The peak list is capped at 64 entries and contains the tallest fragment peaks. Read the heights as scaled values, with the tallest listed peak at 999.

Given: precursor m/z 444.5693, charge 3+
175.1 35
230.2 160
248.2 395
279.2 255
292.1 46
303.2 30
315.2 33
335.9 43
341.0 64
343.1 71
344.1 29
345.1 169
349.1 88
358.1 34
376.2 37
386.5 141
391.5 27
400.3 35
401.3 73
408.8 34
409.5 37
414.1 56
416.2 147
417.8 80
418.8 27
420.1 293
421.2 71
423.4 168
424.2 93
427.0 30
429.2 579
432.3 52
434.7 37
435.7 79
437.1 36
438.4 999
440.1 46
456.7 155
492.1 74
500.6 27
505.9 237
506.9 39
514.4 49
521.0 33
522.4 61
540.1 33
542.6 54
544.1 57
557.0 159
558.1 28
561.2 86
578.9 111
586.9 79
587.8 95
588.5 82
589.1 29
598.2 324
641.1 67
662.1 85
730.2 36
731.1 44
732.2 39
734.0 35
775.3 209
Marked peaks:
| m/z | ion |
|---|---|
| 438.4 | prec-H2O^3 |
| 420.1 | y4 |
| 279.2 | y5^2 |
| 775.3 | b5 |
| 456.7 | b6^2 |
| 386.5 | y7^2 |
| 349.1 | y3 |
| 561.2 | b3 |
| 421.2 | y4+i |
| 432.3 | b2 |
Hits:
* [TMT6plex]-AMETLHASSR | high, 99%
Mods: a TMT 6/10/11-plex tag on the N-terminus
Error: -0.4 ppm
Share of listed intensity explained: 34%
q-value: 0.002
From protein: Gamma-aminobutyric acid type B receptor subunit 2 (Gabbr2, Q80T41)
Position in protein: 371-380
Neutral mass: 1330.686 Da

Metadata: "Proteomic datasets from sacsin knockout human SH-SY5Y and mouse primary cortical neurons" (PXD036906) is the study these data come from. Organism: Mus musculus. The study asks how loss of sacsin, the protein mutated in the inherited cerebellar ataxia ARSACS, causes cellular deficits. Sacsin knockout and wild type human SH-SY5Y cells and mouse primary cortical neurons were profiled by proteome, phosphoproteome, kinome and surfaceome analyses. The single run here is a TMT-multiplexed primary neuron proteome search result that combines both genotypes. The sample was digested using trypsin. The spectra were recorded with CID fragmentation. Fragment masses are of low resolution, good to about 0.5 m/z.